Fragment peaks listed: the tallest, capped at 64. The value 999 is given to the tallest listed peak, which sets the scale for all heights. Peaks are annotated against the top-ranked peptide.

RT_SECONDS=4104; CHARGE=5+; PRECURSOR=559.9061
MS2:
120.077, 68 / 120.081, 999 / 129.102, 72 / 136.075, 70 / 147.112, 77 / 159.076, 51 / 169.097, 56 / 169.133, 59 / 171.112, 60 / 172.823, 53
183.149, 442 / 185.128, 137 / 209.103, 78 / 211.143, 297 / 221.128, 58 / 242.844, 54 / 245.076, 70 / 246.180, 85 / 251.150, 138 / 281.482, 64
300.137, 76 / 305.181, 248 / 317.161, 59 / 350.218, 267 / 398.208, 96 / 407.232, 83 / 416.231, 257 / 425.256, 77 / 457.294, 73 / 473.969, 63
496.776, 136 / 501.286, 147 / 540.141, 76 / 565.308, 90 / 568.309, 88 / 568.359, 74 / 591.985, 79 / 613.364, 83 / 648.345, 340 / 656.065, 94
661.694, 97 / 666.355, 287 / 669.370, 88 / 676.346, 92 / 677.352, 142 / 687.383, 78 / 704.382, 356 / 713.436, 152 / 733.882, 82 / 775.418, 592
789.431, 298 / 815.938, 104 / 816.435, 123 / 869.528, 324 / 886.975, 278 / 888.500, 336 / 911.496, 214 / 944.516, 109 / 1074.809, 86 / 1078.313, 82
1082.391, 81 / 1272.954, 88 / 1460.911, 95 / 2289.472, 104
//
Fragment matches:
m/z 120.081: imm. F
m/z 129.102: y1-H2O
m/z 147.112: y1
m/z 251.150: b2
m/z 305.181: y3
m/z 350.218: b3
m/z 398.208: b7-H2O^2
m/z 565.308: b5
m/z 568.309: y11-NH3^2
m/z 648.345: b6-H2O
m/z 661.694: y20^3
m/z 666.355: b6
m/z 669.370: y7
m/z 815.938: y16^2
m/z 816.435: y16^2+i
m/z 886.975: y18^2
m/z 911.496: y9
Peptide: IHVSQTFPLAAAAQAHQLLEAGHVTGK (90%)
Modified residues: none; Mass error: +2.2 ppm; Intensity explained: 37%; Source protein: Alcohol dehydrogenase (THSYN_01175, A0A2K8U2A2); Organism: Candidatus Thiodictyon; Precursor neutral mass: 2794.494 Da

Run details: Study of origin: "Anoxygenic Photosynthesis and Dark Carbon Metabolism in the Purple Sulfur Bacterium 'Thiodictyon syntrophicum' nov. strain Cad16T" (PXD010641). Species sampled: Candidatus Thiodictyon syntrophicum str. Cad16. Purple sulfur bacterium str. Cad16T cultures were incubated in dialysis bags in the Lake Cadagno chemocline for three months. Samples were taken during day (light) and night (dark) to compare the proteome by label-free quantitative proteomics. Sample conditions: strain: Cad16T; genome: GCA_002813775.1; material: cells from in situ dialysis bag culture; medium: autotrophic Pfennig's medium II; setting: Lake Cadagno chemocline, in situ. The proteins had been digested by trypsin. Spectra were acquired by HCD fragmentation; the instrument was Q Exactive.